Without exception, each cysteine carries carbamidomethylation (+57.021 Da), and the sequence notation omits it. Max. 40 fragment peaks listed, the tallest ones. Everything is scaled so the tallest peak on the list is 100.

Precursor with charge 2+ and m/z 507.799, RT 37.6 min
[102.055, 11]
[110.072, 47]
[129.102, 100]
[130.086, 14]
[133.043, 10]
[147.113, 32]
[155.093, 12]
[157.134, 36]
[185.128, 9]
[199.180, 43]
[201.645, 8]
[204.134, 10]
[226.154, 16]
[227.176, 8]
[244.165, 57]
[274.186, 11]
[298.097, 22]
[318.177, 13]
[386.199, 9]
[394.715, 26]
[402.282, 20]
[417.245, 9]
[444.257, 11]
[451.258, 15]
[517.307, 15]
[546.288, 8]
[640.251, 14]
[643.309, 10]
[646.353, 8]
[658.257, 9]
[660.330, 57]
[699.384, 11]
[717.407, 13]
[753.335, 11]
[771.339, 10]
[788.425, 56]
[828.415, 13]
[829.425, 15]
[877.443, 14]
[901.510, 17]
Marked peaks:
- y1, 147.113
- y2, 204.134
- y3, 318.177
- y4, 417.245
- y5, 546.288
- y6, 660.330
- y7, 788.425
- y7(2+), 394.715
- y8, 901.510
- y8(2+), 451.258
- b2, 227.176
- y1-H2O, 129.102
- y1-NH3, 130.086
- y6-NH3, 643.309
- y7-NH3(2+), 386.199
- b4-H2O(2+), 226.154
- a2, 199.180
- imm. E, 102.055
Putative peptide: ILKNEVNGK
Certainty: firm, 99%
Modifications: none; Monoisotopic mass: 1013.5869 Da; Matched intensity: 55%; Bonds covered: 8 of 8; Residues the ladder does not order: none

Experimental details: Taxonomy: Homo sapiens. Sample conditions: material: cell line; strain: PEO4. The protease here was trypsin. Fragmentation was done with HCD.